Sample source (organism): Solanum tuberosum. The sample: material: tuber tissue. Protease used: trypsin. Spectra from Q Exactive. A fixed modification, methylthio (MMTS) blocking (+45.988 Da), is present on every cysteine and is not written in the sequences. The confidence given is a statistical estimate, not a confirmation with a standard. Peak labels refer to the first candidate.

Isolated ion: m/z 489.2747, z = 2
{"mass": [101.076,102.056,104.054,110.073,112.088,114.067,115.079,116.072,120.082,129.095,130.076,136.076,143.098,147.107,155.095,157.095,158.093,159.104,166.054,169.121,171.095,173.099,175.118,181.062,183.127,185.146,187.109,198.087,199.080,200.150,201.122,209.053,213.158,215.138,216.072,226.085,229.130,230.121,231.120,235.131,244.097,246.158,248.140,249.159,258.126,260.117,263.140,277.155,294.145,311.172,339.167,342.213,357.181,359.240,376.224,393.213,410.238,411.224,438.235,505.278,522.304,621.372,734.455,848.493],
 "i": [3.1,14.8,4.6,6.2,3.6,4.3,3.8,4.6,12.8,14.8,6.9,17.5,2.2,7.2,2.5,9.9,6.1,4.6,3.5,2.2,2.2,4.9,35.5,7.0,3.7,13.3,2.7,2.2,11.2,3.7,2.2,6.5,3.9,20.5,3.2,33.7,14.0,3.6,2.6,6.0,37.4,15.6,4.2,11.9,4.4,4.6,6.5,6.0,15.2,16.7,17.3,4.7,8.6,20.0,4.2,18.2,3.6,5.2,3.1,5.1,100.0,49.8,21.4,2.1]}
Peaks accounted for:
m/z 175.118: y1
m/z 246.158: y2
m/z 359.240: y3
m/z 522.304: y4
m/z 621.372: y5
m/z 734.455: y6
m/z 848.493: y7
m/z 244.097: b2
m/z 357.181: b3
m/z 158.093: y1-NH3
m/z 229.130: y2-NH3
m/z 342.213: y3-NH3
m/z 505.278: y4-NH3
m/z 226.085: b2-H2O
m/z 339.167: b3-H2O
m/z 438.235: b4-H2O
m/z 102.056: a1
m/z 213.158: internal LV
m/z 249.159: internal YI-CO
m/z 263.140: internal VY
m/z 277.155: internal YI
m/z 376.224: internal LVY
m/z 112.088: R-NH3 immonium
m/z 136.076: Y immonium
Proposed sequence: ENLVYIAR
Confidence in the match: secure
Modifications: none
Calculated monoisotopic mass: 976.5342 Da
Error: +0.7 ppm
Cleavages seen: 7 of 7
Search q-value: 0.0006
Measured neutral mass: 976.535 Da
Order not fixed by the main ion series: none